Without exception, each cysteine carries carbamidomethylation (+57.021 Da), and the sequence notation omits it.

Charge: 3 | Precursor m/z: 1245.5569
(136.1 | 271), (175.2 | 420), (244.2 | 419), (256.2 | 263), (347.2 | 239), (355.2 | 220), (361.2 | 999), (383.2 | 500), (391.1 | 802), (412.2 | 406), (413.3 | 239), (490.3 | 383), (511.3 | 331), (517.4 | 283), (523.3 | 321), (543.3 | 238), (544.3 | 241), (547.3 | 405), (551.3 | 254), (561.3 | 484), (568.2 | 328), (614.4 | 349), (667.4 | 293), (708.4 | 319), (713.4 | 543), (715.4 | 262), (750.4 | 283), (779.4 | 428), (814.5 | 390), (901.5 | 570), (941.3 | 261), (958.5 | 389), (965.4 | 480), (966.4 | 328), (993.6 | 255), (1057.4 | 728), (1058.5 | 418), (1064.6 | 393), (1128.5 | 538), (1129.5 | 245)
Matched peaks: 175.2 = y1 +R, 361.2 = y3 +GE, 561.3 = y5 +SI, 708.4 = y6 +M(+15.99), 779.4 = y7 +A, 965.4 = y9 +GE, 1128.5 = y10 +Y, 244.2 = b2 +DQ, 391.1 = b3 +M(+15.99), 490.3 = b4 +V, 547.3 = b5 +G, 958.5 = b8 +PWQ, 1057.4 = b9 +V, 543.3 = y5-H2O, 544.3 = y5-NH3, 136.1 = Y immonium, 966.4 = y9 isotope, 1058.5 = b9 isotope, 1129.5 = y10 isotope
Candidates:
  DQM(+15.99)VGPWQVPVANCAVTTASLDSYYGEAM(+15.99)SIGER	0.90
Modifications: oxidation on M3 and oxidation on M29
Chemical formula: C159H244N42O56S3
Theoretical neutral mass: 3733.6698 Da
Mass error: -5.6 ppm
Intensity explained: 55%
Backbone bonds with an ion: 13 of 33
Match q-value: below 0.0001
Observed mass: 3733.649 Da
Residues the ladder does not order: D1-Q2, P6-Q8, P10-Y24, G26-E27, S30-I31, G32-E33

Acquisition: Protease used: trypsin. Instrument = Orbitrap Fusion Lumos. Fragment tolerance: 0.5 m/z.